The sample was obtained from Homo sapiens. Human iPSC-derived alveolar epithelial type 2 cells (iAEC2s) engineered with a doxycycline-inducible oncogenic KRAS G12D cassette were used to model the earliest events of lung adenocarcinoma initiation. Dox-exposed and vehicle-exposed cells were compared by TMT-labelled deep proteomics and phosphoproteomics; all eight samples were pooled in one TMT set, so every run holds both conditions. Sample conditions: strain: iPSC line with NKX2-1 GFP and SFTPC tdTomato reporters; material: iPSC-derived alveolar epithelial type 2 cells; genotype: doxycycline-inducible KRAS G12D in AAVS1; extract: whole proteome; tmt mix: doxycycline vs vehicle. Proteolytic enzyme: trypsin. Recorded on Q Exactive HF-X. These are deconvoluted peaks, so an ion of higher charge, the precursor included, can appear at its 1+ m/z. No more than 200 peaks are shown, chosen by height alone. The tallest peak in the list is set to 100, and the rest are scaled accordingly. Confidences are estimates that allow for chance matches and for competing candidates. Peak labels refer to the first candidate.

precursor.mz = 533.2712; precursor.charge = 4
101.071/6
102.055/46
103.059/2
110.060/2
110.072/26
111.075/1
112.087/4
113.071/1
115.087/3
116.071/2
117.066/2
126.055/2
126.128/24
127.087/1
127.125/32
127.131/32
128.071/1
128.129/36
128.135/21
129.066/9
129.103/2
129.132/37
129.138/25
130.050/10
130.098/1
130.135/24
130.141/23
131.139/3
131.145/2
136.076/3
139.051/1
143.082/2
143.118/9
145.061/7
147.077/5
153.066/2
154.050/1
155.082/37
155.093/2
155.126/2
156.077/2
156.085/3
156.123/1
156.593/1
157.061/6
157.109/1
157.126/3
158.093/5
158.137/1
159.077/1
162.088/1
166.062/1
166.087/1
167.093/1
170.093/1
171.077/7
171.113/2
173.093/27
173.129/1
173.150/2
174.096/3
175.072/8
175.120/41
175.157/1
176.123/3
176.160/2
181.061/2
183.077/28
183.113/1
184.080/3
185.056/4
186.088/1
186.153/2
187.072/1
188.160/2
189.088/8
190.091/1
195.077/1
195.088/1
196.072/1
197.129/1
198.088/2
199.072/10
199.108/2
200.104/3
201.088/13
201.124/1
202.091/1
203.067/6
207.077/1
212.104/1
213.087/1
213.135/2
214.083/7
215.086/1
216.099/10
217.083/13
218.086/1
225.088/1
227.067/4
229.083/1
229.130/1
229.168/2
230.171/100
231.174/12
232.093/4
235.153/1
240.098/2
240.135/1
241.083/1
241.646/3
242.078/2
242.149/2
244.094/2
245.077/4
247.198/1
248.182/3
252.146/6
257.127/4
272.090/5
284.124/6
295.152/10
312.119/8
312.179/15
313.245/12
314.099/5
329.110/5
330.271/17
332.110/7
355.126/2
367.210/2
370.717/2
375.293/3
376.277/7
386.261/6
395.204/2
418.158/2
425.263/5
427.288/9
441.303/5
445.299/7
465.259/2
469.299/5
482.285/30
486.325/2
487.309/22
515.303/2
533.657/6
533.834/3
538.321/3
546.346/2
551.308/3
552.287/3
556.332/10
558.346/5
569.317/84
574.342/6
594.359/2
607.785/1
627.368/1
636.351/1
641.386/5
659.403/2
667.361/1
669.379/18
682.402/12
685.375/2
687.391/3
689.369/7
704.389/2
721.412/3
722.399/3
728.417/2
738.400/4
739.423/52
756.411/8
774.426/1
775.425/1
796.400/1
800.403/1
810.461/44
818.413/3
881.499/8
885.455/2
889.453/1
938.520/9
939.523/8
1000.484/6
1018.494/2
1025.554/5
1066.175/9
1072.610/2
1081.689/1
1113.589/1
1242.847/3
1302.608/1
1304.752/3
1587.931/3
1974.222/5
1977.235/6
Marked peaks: [(230.171, "intact tag"), (569.317, "y5"), (739.423, "y7"), (102.055, "a1"), (810.461, "y8"), (175.120, "y1"), (129.132, "tag reporter"), (128.129, "tag reporter"), (127.125, "tag reporter"), (127.131, "tag reporter"), (482.285, "y4"), (183.077, "b2-H2O"), (173.093, "a2"), (110.072, "imm. H"), (129.138, "tag reporter"), (130.135, "tag reporter"), (126.128, "tag reporter"), (130.141, "tag reporter"), (487.309, "internal-EK[+229.1629]"), (128.135, "tag reporter"), (669.379, "b4-H2O"), (312.179, "y2"), (217.083, "internal-SE"), (201.088, "b2"), (682.402, "y6"), (231.174, "intact tag iso1"), (556.332, "internal-EK[+229.1629]S-H2O"), (295.152, "y2-NH3"), (199.072, "internal-SE-H2O"), (216.099, "internal-SGA"), (143.118, "internal-GL-CO"), (129.066, "internal-GA"), (938.520, "y10"), (427.288, "internal-K[+229.1629]S-H2O"), (189.088, "internal-SE-CO"), (939.523, "y10 iso1"), (175.072, "internal-SS"), (312.119, "b3-H2O"), (881.499, "y9"), (756.411, "b5-H2O"), (214.083, "internal-SSG-H2O"), (332.110, "internal-SED"), (445.299, "internal-K[+229.1629]S"), (145.061, "internal-SG"), (689.369, "internal-K[+229.1629]SED"), (574.342, "internal-EK[+229.1629]S"), (101.071, "internal-GA-CO"), (157.061, "internal-SS-H2O"), (203.067, "internal-DS"), (1000.484, "b7-H2O"), (147.077, "internal-SS-CO"), (1025.554, "y11"), (558.346, "internal-AEK[+229.1629]"), (425.263, "y3"), (314.099, "internal-SED-H2O"), (158.093, "y1-NH3"), (469.299, "internal-EK[+229.1629]-H2O"), (227.067, "internal-ED-H2O"), (112.087, "imm. R-NH3"), (245.077, "internal-ED"), (257.127, "internal-GAAG"), (185.056, "internal-DS-H2O"), (232.093, "internal-SSG"), (176.123, "y1 iso1"), (184.080, "b2-H2O iso1"), (722.399, "y7-NH3"), (721.412, "y7-H2O"), (551.308, "y5-H2O"), (174.096, "a2 iso1"), (200.104, "internal-GAA"), (552.287, "y5-NH3"), (115.087, "internal-AA-CO"), (241.646, "y4^2"), (131.139, "tag reporter"), (687.391, "b4"), (103.059, "a1 iso1"), (143.082, "internal-AA"), (395.204, "internal-SGLH"), (465.259, "y4-NH3"), (171.113, "internal-GL"), (198.088, "internal-SGA-H2O"), (213.135, "y3^2"), (242.149, "internal-AGL"), (885.455, "b6-H2O"), (1018.494, "b7"), (131.145, "tag reporter"), (117.066, "internal-SG-CO"), (156.593, "y2^2"), (157.109, "y1-H2O"), (190.091, "internal-SE-CO iso1"), (173.129, "internal-LS-CO"), (202.091, "b2 iso1"), (1302.608, "b11-H2O"), (774.426, "b5"), (201.124, "internal-LS"), (111.075, "imm. H iso1"), (218.086, "internal-SE iso1"), (183.113, "internal-LS-H2O"), (215.086, "internal-SSG-H2O iso1")]
Peptide: EAEK[+229.1629]SEDSSGAAGLSGLHR - 99%
Modified residues: a TMT 6/10/11-plex tag on K4; Chemical formula: C84[13C]4H145N26[15N]O34; Monoisotopic mass: 2129.0552 Da; Protein match: Protein polybromo-1 (PBRM1, Q86U86); Residues: 927-945; Taxon: Homo sapiens; Residues the ladder does not order: E1-A2, E3-K4, E6-D7